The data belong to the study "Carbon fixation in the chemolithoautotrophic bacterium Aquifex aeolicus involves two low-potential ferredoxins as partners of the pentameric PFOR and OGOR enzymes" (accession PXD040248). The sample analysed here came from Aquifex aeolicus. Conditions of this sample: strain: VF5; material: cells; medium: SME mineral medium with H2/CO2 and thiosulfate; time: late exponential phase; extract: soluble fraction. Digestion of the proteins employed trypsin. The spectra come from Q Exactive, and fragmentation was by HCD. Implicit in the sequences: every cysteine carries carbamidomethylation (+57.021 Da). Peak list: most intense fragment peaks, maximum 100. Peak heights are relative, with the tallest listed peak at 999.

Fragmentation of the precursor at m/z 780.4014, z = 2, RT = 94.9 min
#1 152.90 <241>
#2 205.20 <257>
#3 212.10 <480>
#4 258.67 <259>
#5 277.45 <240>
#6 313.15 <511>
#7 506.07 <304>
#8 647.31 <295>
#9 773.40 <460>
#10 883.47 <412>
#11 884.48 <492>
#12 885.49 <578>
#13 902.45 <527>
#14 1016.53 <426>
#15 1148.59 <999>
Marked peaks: 773.40 = y(7); 902.45 = y(8); 1148.59 = y(10); 212.10 = b(2); 313.15 = b(3)
Proposed peptide: PNTVFVEGPEETLK
P(correct): 0.90
Error: +0.2 ppm
Cleavages seen: 5 of 13
Protein: Dihydrolipoyl dehydrogenase (lpdA, O66945)
Residues: 119-132
Organism: Aquifex aeolicus
Neutral mass: 1558.788 Da
Peptide ends: one end was not made by the enzyme
Residues the ladder does not order: P1-N2, F5-V6, G8-K14